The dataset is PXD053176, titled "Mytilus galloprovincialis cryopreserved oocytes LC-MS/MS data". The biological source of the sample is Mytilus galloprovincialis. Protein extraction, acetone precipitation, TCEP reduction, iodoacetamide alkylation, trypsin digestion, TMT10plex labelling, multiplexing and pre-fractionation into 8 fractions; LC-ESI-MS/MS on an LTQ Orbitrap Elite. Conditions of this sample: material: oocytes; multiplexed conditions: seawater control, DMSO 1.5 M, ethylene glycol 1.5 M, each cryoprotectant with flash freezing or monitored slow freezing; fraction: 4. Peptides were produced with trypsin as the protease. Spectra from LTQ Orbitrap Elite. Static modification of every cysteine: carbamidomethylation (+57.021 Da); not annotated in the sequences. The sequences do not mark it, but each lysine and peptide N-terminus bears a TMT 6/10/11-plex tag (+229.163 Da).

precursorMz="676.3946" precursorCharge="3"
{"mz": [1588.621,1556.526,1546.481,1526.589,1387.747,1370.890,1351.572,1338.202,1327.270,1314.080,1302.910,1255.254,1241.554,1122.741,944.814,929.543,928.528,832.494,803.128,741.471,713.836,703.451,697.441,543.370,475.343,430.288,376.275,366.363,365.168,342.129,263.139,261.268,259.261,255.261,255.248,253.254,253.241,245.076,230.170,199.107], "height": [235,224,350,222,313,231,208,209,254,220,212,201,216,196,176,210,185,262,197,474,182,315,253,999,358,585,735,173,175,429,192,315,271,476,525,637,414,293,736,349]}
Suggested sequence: LSLPTLDEPEDLVK
Confidence in the match: 99%
Close rivals: none close
Calculated mass: 2026.1604 Da
Precursor mass error: +0.8 ppm
Backbone bonds with an ion: 9 of 13
Protein: Eukaryotic translation initiation factor 3 subunit D (MGAL_10B036759, A0A8B6EC57)
Protein positions: 185-198
Species: Mytilus galloprovincialis
Observed mass: 2026.162 Da
Order not shown by the fragments: L1-S2, L6-E8, D11-L12
What each peak is: y1 at 376.28, y2 at 475.34, y4 at 703.45, y5 at 832.49, y6 at 929.54, y10 at 1387.75, b2 at 430.29, b3 at 543.37, b5 at 741.47, int(DEP) at 342.13, intact tag at 230.17